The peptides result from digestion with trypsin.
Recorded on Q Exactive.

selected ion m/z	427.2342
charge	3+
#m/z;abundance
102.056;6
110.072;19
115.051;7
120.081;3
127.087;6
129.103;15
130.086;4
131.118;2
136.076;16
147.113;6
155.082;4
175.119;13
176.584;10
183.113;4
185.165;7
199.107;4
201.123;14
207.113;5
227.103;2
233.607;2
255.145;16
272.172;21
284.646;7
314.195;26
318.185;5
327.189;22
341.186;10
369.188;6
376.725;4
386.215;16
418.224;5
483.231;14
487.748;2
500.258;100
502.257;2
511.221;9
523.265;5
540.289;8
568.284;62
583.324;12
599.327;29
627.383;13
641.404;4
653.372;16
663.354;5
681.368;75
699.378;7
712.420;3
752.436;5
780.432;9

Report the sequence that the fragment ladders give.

The precursor ion (m/z 427.2342, charge 3+) has a neutral mass of 1278.681 Da.

y series (read from the C-terminus; start 19.018, water plus a proton):
y1 175.119: +156.101 = R
y2 272.172: +97.053 = P
y3 386.215: +114.043 = N
y4 500.258: +114.043 = N
y5 599.327: +99.069 = V
MH+ exceeds the last y ion by 680.36, corresponding to a gap of unknown composition

b series, N-terminal residue first, counted from a proton (1.007):
b ion 115.051: +114.044 = possibly N, or G + G
b ion 568.284: +453.233 = a gap of unknown composition
b ion 681.368: +113.084 = L/I
b ion 780.432: +99.064 = V

Reading, N- to C-terminus: <114.044><453.233>LVNNPR (unresolved stretches are given as masses). Each L may be isoleucine.

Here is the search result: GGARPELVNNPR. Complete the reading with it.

114.044 = GG (calculated 114.043)
453.233 = ARPE (calculated 453.234)
Whole peptide: calculated 1278.679 Da, measured 1278.681.

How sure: 99%
Annotated peaks: imm. E (102.056), b2 (115.051), y1 (175.119), internal PE-CO (199.107), internal PE (227.103), y2-NH3 (255.145), y2 (272.172), b6 2+ (284.646), b7 2+ (341.186), y3-NH3 (369.188), y3 (386.215), y4-NH3 (483.231), y4 (500.258), a6 (540.289), b6 (568.284), y10 2+ (583.324), y5 (599.327), a7 (653.372), b7-H2O (663.354), b7 (681.368), b8 (780.432)